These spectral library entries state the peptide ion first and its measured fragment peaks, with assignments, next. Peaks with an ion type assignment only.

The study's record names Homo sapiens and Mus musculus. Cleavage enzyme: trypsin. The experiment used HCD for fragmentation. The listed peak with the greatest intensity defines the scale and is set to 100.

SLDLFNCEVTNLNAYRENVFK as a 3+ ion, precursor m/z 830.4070
120.081	71	immonium F
129.102	48	y1-H2O+
130.086	11	y1-NH3+
136.075	47	immonium Y
147.113	29	y1+
173.128	100	a2+
201.123	68	b2+
229.117	18	int(LD)
235.108	18	int(AY)
294.181	23	y2+
316.150	94	b3+
734.878	11	y12++
784.417	16	y13++
824.403	11	prec-H2O+++
848.934	16	y14++
900.449	25	y15++
937.476	10	y7-H2O+
948.954	12	y16-NH3++
955.499	18	y7+
957.459	57	y16++
1022.495	16	y17-NH3++
1030.999	61	y17++
1087.540	19	y18++
1136.548	10	y19-NH3++
1140.575	19	y9+
1145.052	32	y19++
1253.653	12	y10+
1367.689	16	y11+
1468.758	29	y12+
ID confidence: 0.99